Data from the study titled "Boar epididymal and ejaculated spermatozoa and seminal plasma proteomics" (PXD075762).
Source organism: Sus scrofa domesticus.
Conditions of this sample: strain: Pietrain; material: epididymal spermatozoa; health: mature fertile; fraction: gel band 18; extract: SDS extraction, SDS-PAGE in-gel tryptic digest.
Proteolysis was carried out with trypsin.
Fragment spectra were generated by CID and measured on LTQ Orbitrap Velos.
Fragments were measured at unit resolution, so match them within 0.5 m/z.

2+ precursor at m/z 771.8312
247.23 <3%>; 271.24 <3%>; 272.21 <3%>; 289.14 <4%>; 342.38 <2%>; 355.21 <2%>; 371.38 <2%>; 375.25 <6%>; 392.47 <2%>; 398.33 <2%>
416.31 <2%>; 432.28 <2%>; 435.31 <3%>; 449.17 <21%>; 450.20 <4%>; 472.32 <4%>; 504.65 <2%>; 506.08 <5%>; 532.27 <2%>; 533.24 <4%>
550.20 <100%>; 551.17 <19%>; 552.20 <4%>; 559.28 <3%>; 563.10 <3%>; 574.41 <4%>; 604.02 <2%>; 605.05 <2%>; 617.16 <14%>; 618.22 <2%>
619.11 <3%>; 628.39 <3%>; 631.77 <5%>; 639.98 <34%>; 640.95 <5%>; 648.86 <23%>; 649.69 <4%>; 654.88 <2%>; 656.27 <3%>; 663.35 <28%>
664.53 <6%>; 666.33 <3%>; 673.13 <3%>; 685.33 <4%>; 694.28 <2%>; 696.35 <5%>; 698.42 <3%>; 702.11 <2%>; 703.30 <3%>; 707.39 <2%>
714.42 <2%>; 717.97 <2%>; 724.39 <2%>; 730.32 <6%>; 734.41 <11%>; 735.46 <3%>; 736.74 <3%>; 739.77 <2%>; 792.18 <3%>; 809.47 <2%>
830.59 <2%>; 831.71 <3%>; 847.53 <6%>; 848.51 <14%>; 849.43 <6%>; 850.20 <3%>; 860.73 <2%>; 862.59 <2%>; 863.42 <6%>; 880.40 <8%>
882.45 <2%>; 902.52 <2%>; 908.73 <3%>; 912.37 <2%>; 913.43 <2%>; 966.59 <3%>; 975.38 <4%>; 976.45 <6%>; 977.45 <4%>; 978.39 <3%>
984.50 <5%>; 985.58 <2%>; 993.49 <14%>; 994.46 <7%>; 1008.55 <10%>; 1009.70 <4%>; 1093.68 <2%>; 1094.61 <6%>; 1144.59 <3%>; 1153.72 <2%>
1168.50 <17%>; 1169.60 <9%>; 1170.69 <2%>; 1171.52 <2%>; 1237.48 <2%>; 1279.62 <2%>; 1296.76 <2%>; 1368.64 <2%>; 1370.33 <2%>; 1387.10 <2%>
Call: ESKAASGAC[Carbamidomethyl]MTC[Carbamidomethyl]NR
Estimated confidence: 80%
Lower-ranked matches: another sequence or form, 20%
Annotated peaks: 271.24 is y2-H2O, 272.21 is y2-NH3, 289.14 is y2, 449.17 is y3, 450.20 is y3 13C, 532.27 is y4-H2O, 533.24 is y4-NH3, 550.20 is y4, 551.17 is y4 13C, 574.41 is b6, 663.35 is y5-H2O, 664.53 is y5-H2O 13C, 685.33 is b8-NH3, 912.37 is y7, 975.38 is b10-H2O, 976.45 is b10-NH3, 977.45 is b10-NH3 13C, 993.49 is b10, 994.46 is b10 13C, 1094.61 is b11, 1237.48 is b12-NH3, 1368.64 is b13